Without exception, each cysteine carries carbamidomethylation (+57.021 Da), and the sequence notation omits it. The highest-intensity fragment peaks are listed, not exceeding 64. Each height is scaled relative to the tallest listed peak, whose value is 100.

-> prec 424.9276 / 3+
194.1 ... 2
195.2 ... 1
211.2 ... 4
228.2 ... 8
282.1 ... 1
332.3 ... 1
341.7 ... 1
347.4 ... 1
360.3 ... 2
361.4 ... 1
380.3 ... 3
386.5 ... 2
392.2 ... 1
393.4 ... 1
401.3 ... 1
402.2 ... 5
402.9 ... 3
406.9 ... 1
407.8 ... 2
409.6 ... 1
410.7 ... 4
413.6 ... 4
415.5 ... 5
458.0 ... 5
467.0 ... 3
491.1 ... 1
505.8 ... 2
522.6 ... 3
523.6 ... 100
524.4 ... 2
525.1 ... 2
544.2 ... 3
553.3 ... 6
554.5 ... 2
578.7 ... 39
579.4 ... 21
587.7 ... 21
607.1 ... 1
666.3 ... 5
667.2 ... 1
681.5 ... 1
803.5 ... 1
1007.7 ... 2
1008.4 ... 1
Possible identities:
#1 VQIEHISSLIK[Label:13C(6)] | 0.99
Molecular formula: C51[13C]6H99N15O17
Calculated mass: 1271.7545 Da
Bond coverage: 6 of 10
Protein: 26S proteasome non-ATPase regulatory subunit 11 (Psmd11, Q8BG32)
Observed mass: 1271.761 Da
Labelled peaks: y9 2+ = 523.6; y10-H2O 2+ or y10-NH3 2+ = 578.7; y10 2+ = 587.7; b2 = 228.2; y5 = 553.3; y6 = 666.3; y7 2+ = 402.2; y8 2+ = 467.0; y5 isotope = 554.5; y7 = 803.5; y6 isotope = 667.2

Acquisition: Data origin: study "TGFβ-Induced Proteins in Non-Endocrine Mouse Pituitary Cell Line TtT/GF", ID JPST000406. The sample was prepared from Mus musculus. Conditions of this sample: strain: TtT/GF; material: cultured cells; silac mix: vehicle (light) and SB431542 TGFβ receptor I inhibitor (heavy); fraction: fraction 15. Digestion was done with trypsin. Mass spectrometer used: LTQ Orbitrap. Fragment m/z values are accurate only to about 0.5.